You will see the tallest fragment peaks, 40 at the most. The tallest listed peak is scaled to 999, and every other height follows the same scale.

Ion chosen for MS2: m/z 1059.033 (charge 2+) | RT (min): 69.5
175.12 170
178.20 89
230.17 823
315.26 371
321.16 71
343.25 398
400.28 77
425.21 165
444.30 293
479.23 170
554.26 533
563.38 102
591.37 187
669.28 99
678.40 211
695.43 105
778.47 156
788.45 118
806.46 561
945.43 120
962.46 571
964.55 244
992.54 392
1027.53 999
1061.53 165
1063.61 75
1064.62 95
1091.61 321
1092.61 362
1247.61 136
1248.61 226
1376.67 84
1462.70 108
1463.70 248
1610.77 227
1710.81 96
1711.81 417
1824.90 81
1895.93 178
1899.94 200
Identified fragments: 175.12 y1, 425.21 y3, 554.26 y4, 669.28 y5, 343.25 b1, 444.30 b2, 591.37 b3, 678.40 b4, 806.46 b5, 992.54 b6, 1091.61 b7, 321.16 y2-NH3, 962.46 y8-CH4SO, 1061.53 y9-CH4SO, 1247.61 y10-CH4SO, 1462.70 y12-CH4SO, 1710.81 y14-CH4SO, 788.45 b5-H2O, 315.26 a1, 563.38 a3, 778.47 a5, 964.55 a6, 1063.61 a7, 230.17 intact tag, 1064.62 a7 isotope, 1092.61 b7 isotope
Sequence: (+229.16)-ITFSQWVPLM(+15.99)DESYR (confidence 0.99)
PTMs: a TMT 6/10/11-plex tag on the N-terminus and oxidation on M10
Chemical formula: C94[13C]4H146N21[15N]O28S
Calculated monoisotopic mass: 2116.0502 Da
Bond coverage: 11 of 14
Species: Mus musculus
Residues whose order the peaks leave open: P8-M10, S13-Y14

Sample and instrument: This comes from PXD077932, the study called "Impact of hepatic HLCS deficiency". The specimen is from Mus musculus. Sample conditions: run type: fraction series; material: liver; genotype: Hlcs floxed; time: 24 h fasted; tmt mix: eGFP-injected control and iCre-injected Hlcs liver knockout; fraction: 11. Digestion was done with trypsin. Fragmentation: HCD; instrument: Orbitrap Fusion Lumos.